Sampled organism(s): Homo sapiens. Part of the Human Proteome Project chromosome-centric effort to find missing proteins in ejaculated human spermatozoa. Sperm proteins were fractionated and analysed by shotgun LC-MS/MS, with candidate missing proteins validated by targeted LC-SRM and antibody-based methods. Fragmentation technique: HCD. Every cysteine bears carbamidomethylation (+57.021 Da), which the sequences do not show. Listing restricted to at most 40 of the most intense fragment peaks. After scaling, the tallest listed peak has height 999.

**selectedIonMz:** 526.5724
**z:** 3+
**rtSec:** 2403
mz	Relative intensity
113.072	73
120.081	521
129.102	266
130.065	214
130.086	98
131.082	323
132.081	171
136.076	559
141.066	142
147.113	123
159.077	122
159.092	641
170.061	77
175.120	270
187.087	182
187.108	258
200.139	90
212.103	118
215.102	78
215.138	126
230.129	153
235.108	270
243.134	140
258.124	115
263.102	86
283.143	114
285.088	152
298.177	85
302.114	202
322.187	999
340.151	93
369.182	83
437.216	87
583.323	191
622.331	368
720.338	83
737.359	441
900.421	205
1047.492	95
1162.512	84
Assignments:
120.081: F immonium
131.082: a2
136.076: Y immonium
141.066: b2-H2O
159.077: b2
159.092: W immonium
175.120: y1
212.103: b3-H2O
230.129: int AW-CO
235.108: int DF-CO
258.124: int AW
263.102: int DF
302.114: int WD
322.187: y2
369.182: y6^2
437.216: y3
622.331: y5
720.338: y6-NH3
737.359: y6
900.421: y7
1047.492: y8
1162.512: y9
Peptide call: ASAWDFYN[Deamidated]GKDFR
P(correct): 0.99
Modifications: deamidation on N8
Explained intensity: 70%
Source protein: Angiotensin-converting enzyme (ACE, P12821)
Protein positions: 959-971
Protein's organism: Homo sapiens
Neutral mass: 1576.695 Da